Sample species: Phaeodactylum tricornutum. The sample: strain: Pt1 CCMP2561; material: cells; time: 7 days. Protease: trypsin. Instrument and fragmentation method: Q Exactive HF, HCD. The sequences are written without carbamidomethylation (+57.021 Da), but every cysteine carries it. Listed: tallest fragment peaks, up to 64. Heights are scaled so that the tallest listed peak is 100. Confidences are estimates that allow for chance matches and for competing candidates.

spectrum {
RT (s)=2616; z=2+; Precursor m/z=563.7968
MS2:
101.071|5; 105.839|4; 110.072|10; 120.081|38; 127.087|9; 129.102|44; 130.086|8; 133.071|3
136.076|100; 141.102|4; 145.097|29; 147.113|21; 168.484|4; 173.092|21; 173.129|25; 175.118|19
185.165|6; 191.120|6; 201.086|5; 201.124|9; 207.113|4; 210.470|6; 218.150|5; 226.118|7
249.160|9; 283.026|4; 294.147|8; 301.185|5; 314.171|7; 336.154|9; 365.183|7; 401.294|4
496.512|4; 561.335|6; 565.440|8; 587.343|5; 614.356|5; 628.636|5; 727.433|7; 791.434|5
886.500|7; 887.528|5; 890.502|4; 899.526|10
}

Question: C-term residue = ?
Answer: Lysine [K].

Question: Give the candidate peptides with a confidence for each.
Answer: TAYLEAIAM[+15.9949]K (prob. 98%)

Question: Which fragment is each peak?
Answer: 129.10 -> y1-H2O; 130.09 -> y1-NH3; 136.08 -> imm(Y); 145.10 -> a2; 147.11 -> y1; 173.09 -> b2; 201.09 -> int. EA; 294.15 -> y2; 301.19 -> y3-CH4SO; 314.17 -> int. LEA; 336.15 -> b3; 365.18 -> y3; 727.43 -> y7-CH4SO; 791.43 -> y7; 890.50 -> y8-CH4SO

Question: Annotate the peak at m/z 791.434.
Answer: It is y7 at m/z 791.434: the last 7 residues (LEAIAMK), charge 1+.

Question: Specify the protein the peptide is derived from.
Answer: Uncharacterized protein (PHATRDRAFT_42689, B7FP70), residues 1565 to 1574.

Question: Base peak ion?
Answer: m/z 136.076 is labelled imm(Y), which refers to the immonium ion of tyrosine.